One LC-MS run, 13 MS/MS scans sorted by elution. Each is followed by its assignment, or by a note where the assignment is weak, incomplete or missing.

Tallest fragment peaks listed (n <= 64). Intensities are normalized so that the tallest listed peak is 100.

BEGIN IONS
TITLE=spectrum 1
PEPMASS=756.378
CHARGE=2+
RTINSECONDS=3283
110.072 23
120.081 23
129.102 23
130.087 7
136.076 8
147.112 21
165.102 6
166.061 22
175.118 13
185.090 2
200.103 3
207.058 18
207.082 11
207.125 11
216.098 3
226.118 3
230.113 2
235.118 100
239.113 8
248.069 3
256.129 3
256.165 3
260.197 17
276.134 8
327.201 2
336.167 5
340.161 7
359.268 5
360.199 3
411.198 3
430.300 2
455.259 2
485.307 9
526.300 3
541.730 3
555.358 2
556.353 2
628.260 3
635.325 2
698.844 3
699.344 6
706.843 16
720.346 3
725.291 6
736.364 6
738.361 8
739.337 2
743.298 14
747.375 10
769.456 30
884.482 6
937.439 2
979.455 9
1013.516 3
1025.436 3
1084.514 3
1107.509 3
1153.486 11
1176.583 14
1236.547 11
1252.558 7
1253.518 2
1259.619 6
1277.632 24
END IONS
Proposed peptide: PHTYEDPNQAVLK (very strong)
From protein: Ephrin type-A receptor 2 (EPHA2, P29317) | Stretches of unproven order: P1-H2, P7-Q9
Assignments: 147.112 y1 +K, 260.197 y2 +L, 359.268 y3 +V, 430.300 y4 +A, 769.456 y7 +PNQ, 884.482 y8 +D, 1013.516 y9 +E, 1176.583 y10 +Y, 1277.632 y11 +T, 235.118 b2 +PH, 336.167 b3 +T, 743.298 b6 +YED, 541.730 b9^2+ +PNQ, 1153.486 b10 +A, 1252.558 b11 +V, 129.102 y1-H2O, 130.087 y1-NH3, 1259.619 y11-H2O, 698.844 y12-H2O^2+, 725.291 b6-H2O, 207.125 a2, 747.375 parent-H2O^2+, 200.103 QA internal, 239.113 HT internal, 340.161 PNQ internal, 411.198 PNQA internal, 110.072 imm H, 136.076 imm Y

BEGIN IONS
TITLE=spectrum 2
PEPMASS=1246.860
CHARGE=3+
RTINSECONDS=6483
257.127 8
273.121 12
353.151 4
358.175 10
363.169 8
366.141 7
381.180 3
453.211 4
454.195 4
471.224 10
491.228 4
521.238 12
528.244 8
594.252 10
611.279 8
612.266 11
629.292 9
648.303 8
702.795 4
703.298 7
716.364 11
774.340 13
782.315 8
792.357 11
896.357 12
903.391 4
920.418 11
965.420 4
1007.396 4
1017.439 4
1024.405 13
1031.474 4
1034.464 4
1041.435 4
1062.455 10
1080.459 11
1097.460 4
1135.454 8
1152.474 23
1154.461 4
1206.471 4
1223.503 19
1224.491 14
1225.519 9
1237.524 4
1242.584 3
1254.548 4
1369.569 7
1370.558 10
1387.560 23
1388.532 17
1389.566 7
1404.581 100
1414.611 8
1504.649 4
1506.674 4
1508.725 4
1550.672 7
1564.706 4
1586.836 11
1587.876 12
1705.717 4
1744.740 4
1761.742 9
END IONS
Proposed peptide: TGNPTGTYQNGYDSTQQYGSNVPNMHNGMNQQAY at M+1 (moderate); TGNPTGTYQNGYDSTQ(deam)QYGSNVPNMHNGMNQQAY (very weak); TGNPTGTYQNGYDSTQQ(deam)YGSNVPNMHNGMNQQAY (very weak)
From protein: Probable ATP-dependent RNA helicase DDX5 (DDX5, P17844)
Assignments for the leading candidate: 381.180 y3 +QAY, 1062.455 y9, 1404.581 y12 +PNM, 702.795 y12^2+, 1761.742 y16, 273.121 b3 +TGN, 471.224 b5 +PT, 528.244 b6 +G, 629.292 b7 +T, 792.357 b8 +Y, 920.418 b9 +Q, 1034.464 b10 +N, 1254.548 b12 +GY, 1369.569 b13 +D, 363.169 y3-H2O, 491.228 y4-H2O, 1387.560 y12-NH3, 1744.740 y16-NH3, 353.151 b4-NH3, 453.211 b5-H2O, 454.195 b5-NH3, 611.279 b7-H2O, 612.266 b7-NH3, 774.340 b8-H2O, 903.391 b9-NH3, 1017.439 b10-NH3, 1237.524 b12-NH3, 257.127 QQ internal, 358.175 TQQ internal, 521.238 TQQY internal, 594.252 PNMHN internal, 648.303 PTGTYQ internal, 703.298 y12^2+ 13C

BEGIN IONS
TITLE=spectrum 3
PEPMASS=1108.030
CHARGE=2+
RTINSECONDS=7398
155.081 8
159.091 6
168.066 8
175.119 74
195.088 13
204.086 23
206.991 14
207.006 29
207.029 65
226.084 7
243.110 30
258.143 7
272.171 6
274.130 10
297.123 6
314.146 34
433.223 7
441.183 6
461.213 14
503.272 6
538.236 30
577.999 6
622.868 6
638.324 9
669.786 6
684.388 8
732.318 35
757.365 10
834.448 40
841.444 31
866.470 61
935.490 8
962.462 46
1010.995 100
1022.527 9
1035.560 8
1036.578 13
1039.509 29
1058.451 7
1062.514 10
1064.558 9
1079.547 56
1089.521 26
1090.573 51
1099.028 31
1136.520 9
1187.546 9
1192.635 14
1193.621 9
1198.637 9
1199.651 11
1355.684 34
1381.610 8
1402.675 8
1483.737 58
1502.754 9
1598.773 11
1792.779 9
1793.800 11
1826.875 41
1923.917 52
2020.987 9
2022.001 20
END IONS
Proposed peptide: HGPPPMDQYLGSTPVGSGVYR (very strong)
From protein: Splicing factor 1 (SF1, Q15637) | Stretches of unproven order: P5-M6, P14-V15, G16-Y20
Assignments: 175.119 y1 +R, 638.324 y6, 834.448 y8 +PV, 935.490 y9 +T, 1022.527 y10 +S, 1079.547 y11 +G, 1192.635 y12 +L, 1355.684 y13 +Y, 1483.737 y14 +Q, 1598.773 y15 +D, 1826.875 y17 +PM, 1923.917 y18 +P, 962.462 y18^2+, 2020.987 y19 +P, 1010.995 y19^2+, 1039.509 y20^2+ +G, 195.088 b2 +HG, 732.318 b7, 1136.520 b10 +QYL, 1381.610 b13 +GST, 1062.514 y11-NH3, 274.130 b3-H2O, 1099.028 parent-H2O^2+, 155.081 GP internal, 258.143 LGS internal, 441.183 PPMD internal, 538.236 PPPMD internal, 2022.001 y19 13C

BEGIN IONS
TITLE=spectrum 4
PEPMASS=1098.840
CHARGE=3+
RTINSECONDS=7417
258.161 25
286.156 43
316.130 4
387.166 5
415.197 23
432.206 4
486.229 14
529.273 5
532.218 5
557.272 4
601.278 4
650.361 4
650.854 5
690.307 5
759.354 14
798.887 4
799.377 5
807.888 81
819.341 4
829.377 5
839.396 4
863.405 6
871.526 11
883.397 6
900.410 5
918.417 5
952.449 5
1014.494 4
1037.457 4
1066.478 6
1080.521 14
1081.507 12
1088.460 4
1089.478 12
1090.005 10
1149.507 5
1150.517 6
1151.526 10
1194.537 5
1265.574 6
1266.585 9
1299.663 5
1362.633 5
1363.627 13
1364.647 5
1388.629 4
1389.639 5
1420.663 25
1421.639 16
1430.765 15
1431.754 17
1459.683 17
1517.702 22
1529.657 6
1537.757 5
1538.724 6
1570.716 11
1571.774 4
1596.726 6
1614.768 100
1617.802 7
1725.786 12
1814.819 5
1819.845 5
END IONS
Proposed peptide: VWEAASGQC(cam)VYTQAQPPGPGQELTHC(cam)TLAH at M+1 (moderate); VWEAASGQC(cam)VYTQAQ(deam)PPGPGQELTHC(cam)TLAH (very weak); VWEAASGQC(cam)VYTQ(deam)AQPPGPGQELTHC(cam)TLAH (very weak)
From protein: Transducin beta-like protein 3 (TBL3, Q12788)
Assignments for the leading candidate: 601.278 y5, 839.396 y7 +TH, 952.449 y8 +L, 1081.507 y9 +E, 1266.585 y11 +GQ, 1363.627 y12 +P, 1420.663 y13 +G, 1517.702 y14 +P, 759.354 y14^2+, 1614.768 y15 +P, 807.888 y15^2+, 286.156 b2 +VW, 415.197 b3 +E, 486.229 b4 +A, 557.272 b5 +A, 829.377 b8 +SGQ, 798.887 y15-H2O^2+, 799.377 y15-NH3^2+, 1725.786 y16-NH3, 863.405 y16-NH3^2+, 258.161 a2, 529.273 a5, 316.130 WE internal, 387.166 WEA internal

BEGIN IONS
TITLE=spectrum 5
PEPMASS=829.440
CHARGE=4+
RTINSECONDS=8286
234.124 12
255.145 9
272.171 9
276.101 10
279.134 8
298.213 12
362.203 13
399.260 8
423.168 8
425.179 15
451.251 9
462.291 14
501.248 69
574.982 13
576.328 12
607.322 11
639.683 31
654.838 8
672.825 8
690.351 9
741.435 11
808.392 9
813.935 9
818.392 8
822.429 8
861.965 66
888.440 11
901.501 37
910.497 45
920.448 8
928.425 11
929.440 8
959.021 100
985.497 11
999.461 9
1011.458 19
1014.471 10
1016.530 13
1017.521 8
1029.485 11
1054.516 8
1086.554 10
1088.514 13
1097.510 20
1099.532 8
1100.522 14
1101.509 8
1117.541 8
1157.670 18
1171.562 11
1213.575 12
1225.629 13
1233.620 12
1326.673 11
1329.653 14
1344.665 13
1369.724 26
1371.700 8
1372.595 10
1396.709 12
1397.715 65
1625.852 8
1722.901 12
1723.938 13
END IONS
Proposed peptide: ALLTWRPNSGETAPPPPSPVSEKPLDTISQK at M+1 (strong)
From protein: Brefeldin A-inhibited guanine nucleotide-exchange protein 1 (ARFGEF1, Q9Y6D6) | Stretches of unproven order: A1-L3, W5-R6, P7-E11, P17-P19, V20-K23, P24-D26, T27-I28, S29-K31
Assignments: 362.203 y3 +SQK, 576.328 y5 +TI, 901.501 y8 +PLD, 451.251 y8^2+, 1625.852 y15, 1722.901 y16 +P, 861.965 y16^2+, 574.982 y16^3+, 910.497 y17^2+ +P, 607.322 y17^3+, 959.021 y18^2+ +P, 639.683 y18^3+, 298.213 b3 +ALL, 399.260 b4 +T, 741.435 b6 +WR, 1225.629 b11, 1326.673 b12 +T, 1397.715 b13 +A, 985.497 b19^2+, 1369.724 b26^2+, 654.838 b12-H2O^2+, 690.351 b13-H2O^2+

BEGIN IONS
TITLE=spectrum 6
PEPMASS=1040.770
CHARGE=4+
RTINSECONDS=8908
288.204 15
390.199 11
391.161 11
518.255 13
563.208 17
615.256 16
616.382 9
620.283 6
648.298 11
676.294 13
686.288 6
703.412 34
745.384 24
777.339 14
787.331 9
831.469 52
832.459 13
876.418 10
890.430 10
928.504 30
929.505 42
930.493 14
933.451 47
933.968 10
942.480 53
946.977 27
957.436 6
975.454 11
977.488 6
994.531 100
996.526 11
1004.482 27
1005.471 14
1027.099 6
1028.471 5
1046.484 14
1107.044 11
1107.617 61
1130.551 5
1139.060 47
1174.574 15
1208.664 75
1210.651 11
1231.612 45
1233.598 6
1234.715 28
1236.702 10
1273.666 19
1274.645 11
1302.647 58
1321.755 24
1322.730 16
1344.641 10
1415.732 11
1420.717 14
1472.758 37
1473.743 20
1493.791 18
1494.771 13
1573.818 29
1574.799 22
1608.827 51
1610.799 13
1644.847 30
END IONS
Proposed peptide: VETWQEGSLKASC(cam)LYGQLPKFQDGDLTLYQSNTILR at M+1 (very weak); VETWQEGSLKASC(cam)LYGQ(deam)LPKFQDGDLTLYQSNTILR (very weak); VETWQ(deam)EGSLKASC(cam)LYGQLPKFQDGDLTLYQSNTILR (very weak)
From protein: Glutathione S-transferase P (GSTP1, P09211)
Assignments for the leading candidate: 288.204 y2 +LR, 616.382 y5 +NTI, 703.412 y6 +S, 831.469 y7 +Q, 994.531 y8 +Y, 1107.617 y9 +L, 1208.664 y10 +T, 1321.755 y11 +L, 1493.791 y13 +GD, 1608.827 y14 +D, 942.480 y16^2+ +FQ, 933.968 y16-NH3^2+, 391.161 FQD internal

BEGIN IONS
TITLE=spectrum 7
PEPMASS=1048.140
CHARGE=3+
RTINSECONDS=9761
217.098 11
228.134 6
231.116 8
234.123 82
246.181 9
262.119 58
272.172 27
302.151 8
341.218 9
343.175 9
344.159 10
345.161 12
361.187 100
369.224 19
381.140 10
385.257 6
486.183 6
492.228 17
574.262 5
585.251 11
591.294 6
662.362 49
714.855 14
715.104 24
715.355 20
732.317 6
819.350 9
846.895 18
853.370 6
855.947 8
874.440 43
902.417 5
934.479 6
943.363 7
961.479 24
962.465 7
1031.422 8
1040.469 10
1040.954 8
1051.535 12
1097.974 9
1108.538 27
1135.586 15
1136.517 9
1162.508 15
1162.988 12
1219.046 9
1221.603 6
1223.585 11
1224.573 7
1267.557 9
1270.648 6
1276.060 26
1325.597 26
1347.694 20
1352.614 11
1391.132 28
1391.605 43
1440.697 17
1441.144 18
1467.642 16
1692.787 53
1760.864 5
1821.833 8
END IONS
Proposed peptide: NFVMVNLEDEEEPKDEDFSPDGGYIPR at M+1 (strong)
From protein: Thioredoxin domain-containing protein 12 (TXNDC12, O95881) | Stretches of unproven order: N1-F2, P13-K14, E16-D17, P20-D21, G22-Y24, P26-R27
Assignments: 272.172 y2 +PR, 385.257 y3 +I, 662.362 y6 +GGY, 874.440 y8 +PD, 961.479 y9 +S, 1108.538 y10 +F, 1352.614 y12 +ED, 1467.642 y13 +D, 1692.787 y15 +PK, 846.895 y15^2+, 1821.833 y16 +E, 1040.469 y18^2+ +EE, 1097.974 y19^2+ +D, 1162.508 y20^2+ +E, 1219.046 y21^2+ +L, 1276.060 y22^2+ +N, 1325.597 y23^2+ +V, 262.119 b2 +NF, 361.187 b3 +V, 492.228 b4 +M, 591.294 b5 +V, 902.417 y16-H2O^2+, 1267.557 y22-NH3^2+, 343.175 b3-H2O, 344.159 b3-NH3, 234.123 a2, 228.134 NL internal, 231.116 VM internal, 345.161 MVN internal, 585.251 PKDED internal, 732.317 PKDEDF internal

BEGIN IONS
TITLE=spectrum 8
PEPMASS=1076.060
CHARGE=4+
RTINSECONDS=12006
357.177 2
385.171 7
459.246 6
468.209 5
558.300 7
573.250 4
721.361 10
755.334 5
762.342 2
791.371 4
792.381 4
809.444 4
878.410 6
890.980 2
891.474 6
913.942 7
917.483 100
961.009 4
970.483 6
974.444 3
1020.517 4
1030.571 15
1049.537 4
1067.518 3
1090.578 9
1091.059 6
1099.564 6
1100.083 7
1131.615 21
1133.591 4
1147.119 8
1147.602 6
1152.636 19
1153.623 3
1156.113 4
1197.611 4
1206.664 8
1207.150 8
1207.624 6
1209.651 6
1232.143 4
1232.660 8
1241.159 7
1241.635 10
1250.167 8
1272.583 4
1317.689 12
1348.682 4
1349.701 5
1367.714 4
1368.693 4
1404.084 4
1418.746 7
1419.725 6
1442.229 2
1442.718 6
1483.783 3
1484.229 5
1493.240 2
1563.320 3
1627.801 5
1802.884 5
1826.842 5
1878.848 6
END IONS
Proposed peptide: VSLRPDLLTVDSAHLYSATGTITSPTGETWTIPVYSAQPR (strong)
From protein: Transcriptional regulator QRICH1 (QRICH1, Q2TAL8) | Stretches of unproven order: V1-L15, S17-T21, P25-E28, P33-V34, S36-R40
Assignments: 558.300 y5, 721.361 y6 +Y, 917.483 y8 +PV, 459.246 y8^2+, 1030.571 y9 +I, 1131.615 y10 +T, 1317.689 y11 +W, 1418.746 y12 +T, 1802.884 y16, 809.444 b15^2+, 890.980 b16^2+ +Y, 1099.564 b21^2+, 1156.113 b22^2+ +I, 1206.664 b23^2+ +T, 1250.167 b24^2+ +S, 1442.229 b28^2+, 961.009 b18-H2O^2+, 1090.578 b21-H2O^2+, 1091.059 b21-NH3^2+, 1147.119 b22-H2O^2+, 1147.602 b22-NH3^2+, 1241.159 b24-H2O^2+, 1241.635 b24-NH3^2+, 1368.693 b27-H2O^2+, 1483.783 b29-H2O^2+, 1484.229 b29-NH3^2+, 1627.801 b31-NH3^2+, 385.171 PTGE internal, 1442.718 b28^2+ 13C

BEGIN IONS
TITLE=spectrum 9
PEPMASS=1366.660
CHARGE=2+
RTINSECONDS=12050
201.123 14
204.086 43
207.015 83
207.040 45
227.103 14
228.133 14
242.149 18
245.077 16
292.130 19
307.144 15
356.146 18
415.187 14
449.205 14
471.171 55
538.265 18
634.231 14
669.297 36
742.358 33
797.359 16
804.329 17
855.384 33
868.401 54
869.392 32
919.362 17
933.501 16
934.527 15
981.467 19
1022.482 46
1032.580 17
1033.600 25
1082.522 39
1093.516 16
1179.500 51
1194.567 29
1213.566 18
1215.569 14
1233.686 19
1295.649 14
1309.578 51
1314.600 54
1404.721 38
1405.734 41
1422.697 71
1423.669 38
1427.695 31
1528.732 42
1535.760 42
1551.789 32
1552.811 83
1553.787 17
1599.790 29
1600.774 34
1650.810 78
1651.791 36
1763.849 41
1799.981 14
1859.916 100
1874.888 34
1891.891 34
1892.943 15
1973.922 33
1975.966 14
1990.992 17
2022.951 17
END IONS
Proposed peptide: SVSNLQENPYATLTMTLAQTNFC(cam)K at M+1 (strong)
From protein: Protein CREG1 (CREG1, O75629) | Stretches of unproven order: S1-E7, P9-Y10, T20-F22, C23-K24
Assignments: 307.144 y2 +C(cam)K, 669.297 y5 +TNF, 797.359 y6 +Q, 868.401 y7 +A, 981.467 y8 +L, 1082.522 y9 +T, 1213.566 y10 +M, 1314.600 y11 +T, 1427.695 y12 +L, 1528.732 y13 +T, 1599.790 y14 +A, 1859.916 y16 +PY, 1973.922 y17 +N, 855.384 b8-NH3

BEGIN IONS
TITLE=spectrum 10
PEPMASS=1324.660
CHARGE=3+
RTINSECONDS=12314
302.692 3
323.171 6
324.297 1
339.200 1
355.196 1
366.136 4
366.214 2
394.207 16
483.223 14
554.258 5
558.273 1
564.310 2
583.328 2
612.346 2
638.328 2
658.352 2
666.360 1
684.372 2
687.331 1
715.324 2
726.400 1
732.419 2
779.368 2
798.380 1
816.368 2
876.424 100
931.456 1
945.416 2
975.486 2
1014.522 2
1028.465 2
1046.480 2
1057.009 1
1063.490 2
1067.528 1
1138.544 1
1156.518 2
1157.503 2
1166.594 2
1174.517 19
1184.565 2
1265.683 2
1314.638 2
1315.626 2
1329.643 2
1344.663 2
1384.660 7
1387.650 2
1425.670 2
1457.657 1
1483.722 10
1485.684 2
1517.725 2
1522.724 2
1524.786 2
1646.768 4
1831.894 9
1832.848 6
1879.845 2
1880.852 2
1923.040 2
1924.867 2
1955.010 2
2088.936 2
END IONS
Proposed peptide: KEEEQATETQPIVYGQPQLMLTAGPSVAVPPQAPFGY (strong)
From protein: Clathrin heavy chain 1 (CLTC, Q00610) | Stretches of unproven order: K1-A6, T9-Q10, P11-I12, G15-A28, P31-Q32, P34-Y37
Assignments: 483.223 y4, 554.258 y5 +A, 779.368 y7 +PQ, 876.424 y8 +P, 975.486 y9 +V, 715.324 b6, 816.368 b7 +T, 945.416 b8 +E, 1174.517 b10 +TQ, 1384.660 b12 +PI, 1483.722 b13 +V, 1646.768 b14 +Y, 1028.465 b9-H2O, 1156.518 b10-H2O, 1157.503 b10-NH3, 687.331 a6, 323.171 PPQ internal, 339.200 QPI internal, 355.196 PSVA internal, 394.207 PPQA internal, 583.328 PQLML internal, 638.328 PPQAPF internal, 658.352 PIVYGQ internal, 684.372 PQLMLT internal

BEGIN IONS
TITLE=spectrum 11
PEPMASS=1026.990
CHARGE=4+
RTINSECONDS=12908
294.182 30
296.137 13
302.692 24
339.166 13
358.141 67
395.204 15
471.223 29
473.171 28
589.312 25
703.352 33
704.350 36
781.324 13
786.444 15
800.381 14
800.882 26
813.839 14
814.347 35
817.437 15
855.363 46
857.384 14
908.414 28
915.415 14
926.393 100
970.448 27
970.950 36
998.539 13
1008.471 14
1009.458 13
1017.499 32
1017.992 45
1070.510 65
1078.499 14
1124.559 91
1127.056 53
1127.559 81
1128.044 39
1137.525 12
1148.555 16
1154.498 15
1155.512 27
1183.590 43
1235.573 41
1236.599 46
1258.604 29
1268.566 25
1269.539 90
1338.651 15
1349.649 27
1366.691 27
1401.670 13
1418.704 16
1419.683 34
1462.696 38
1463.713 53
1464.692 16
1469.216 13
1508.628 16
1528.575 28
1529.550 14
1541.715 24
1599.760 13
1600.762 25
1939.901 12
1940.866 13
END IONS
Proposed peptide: SHAVSSN(deam)GNAVEDPMEILITVTDQNDNKPEFTQEVFK (moderate); SHAVSSNGN(deam)AVEDPMEILITVTDQNDNKPEFTQEVFK (very weak)
The fragments leave the site open.
From protein: Cadherin-1 (CDH1, P12830)
Assignments for the leading candidate: 294.182 y2 +FK, 1124.559 y9, 1366.691 y11 +NK, 1939.901 y16, 970.448 y16^2+, 1070.510 y18^2+ +TV, 1127.056 y19^2+ +I, 1183.590 y20^2+ +L, 1418.704 y24^2+, 296.137 b3 +SHA, 395.204 b4 +V, 855.363 b9, 926.393 b10 +A, 1154.498 b12 +VE, 1269.539 b13 +D, 813.839 b16^2+ +PME, 1349.649 y11-NH3, 1463.713 y12-H2O, 1464.692 y12-NH3, 358.141 PME internal, 471.223 PMEI internal, 473.171 EDPM internal, 970.950 y16^2+ 13C, 1127.559 y19^2+ 13C

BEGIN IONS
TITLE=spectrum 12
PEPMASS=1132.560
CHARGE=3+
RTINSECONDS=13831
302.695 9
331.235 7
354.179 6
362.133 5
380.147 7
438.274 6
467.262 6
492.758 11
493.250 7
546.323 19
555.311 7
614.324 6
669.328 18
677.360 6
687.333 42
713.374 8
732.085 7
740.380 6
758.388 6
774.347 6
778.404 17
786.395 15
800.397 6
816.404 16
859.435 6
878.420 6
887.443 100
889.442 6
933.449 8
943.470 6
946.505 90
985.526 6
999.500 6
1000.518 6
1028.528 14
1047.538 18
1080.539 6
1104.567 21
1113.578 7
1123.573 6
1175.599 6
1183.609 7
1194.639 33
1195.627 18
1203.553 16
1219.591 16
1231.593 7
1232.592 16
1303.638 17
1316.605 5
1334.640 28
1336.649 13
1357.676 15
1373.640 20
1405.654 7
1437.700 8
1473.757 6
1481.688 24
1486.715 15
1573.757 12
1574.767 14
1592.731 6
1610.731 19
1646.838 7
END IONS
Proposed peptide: FPGQAIAMAPPIYTDVLEFDDGTPATMSQIAK (very strong)
From protein: Cytochrome c1, heme protein, mitochondrial (CYC1, P08574) | Stretches of unproven order: F1-I6, A7-M8, P10-I12, T14-D15, V16-L17, P24-A25, S28-Q29, I30-K32
Assignments: 331.235 y3 +IAK, 546.323 y5 +SQ, 677.360 y6 +M, 778.404 y7 +T, 946.505 y9 +PA, 1047.538 y10 +T, 1104.567 y11 +G, 1219.591 y12 +D, 1334.640 y13 +D, 1481.688 y14 +F, 1610.731 y15 +E, 614.324 b6, 816.404 b8 +AM, 887.443 b9 +A, 1194.639 b12 +PPI, 1357.676 b13 +Y, 1573.757 b15 +TD, 1316.605 y13-H2O, 1592.731 y15-H2O, 362.133 YTD-H2O internal, 380.147 YTD internal, 467.262 PGQAI internal, 687.333 PPIYTD internal, 1574.767 b15 13C

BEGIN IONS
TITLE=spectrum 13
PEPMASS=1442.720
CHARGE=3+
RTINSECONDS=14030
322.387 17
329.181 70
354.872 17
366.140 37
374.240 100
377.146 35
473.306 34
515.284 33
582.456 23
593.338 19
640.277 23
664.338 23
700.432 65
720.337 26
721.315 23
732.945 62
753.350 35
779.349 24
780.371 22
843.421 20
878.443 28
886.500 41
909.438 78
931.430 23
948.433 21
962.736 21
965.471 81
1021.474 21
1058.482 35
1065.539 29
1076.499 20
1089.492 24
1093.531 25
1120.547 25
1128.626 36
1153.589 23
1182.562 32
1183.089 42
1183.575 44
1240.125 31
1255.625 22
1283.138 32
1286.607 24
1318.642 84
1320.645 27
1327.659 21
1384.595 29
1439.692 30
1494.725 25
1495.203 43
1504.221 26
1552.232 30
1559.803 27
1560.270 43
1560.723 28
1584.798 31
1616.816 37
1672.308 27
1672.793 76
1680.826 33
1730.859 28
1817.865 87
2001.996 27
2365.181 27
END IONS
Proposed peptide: TINFDFNLQNLQNQASLSFQALSESQEENKADNLVNLK at M+1 (moderate); TINFDFNLQNLQNQASLSFQ(deam)ALSESQEENKADNLVNLK (very weak)
Either deamidation, or the instrument picked a heavier isotope.
From protein: Integrin alpha-2 (ITGA2, P17301)
Assignments for the leading candidate: 374.240 y3 +NLK, 473.306 y4 +V, 700.432 y6 +NL, 886.500 y8 +AD, 1128.626 y10 +NK, 1730.859 y15, 1817.865 y16 +S, 909.438 y16^2+, 2001.996 y18 +AL, 1065.539 y19^2+ +Q, 1559.803 y28^2+, 1616.816 y29^2+ +N, 1680.826 y30^2+ +Q, 329.181 b3 +TIN, 965.471 b8, 1093.531 b9 +Q, 1320.645 b11 +NL, 1584.798 y14-NH3, 1494.725 y27-NH3^2+, 1672.308 y30-NH3^2+, 720.337 b6-H2O, 721.315 b6-NH3, 948.433 b8-NH3, 1076.499 b9-NH3, 1672.793 b14-H2O, 377.146 NFD internal

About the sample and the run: Organism: Homo sapiens. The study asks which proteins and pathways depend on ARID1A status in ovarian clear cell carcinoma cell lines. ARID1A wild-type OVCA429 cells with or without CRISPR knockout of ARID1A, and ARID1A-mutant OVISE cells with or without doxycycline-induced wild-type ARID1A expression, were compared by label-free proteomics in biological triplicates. Conditions of this sample: strain: OVISE; material: cultured cells; genotype: ARID1A mutant with tet-inducible wild-type ARID1A; treatment: vehicle (DMSO); time: 96 h; medium: RPMI 1640 with 10% fetal calf serum. These are HCD spectra.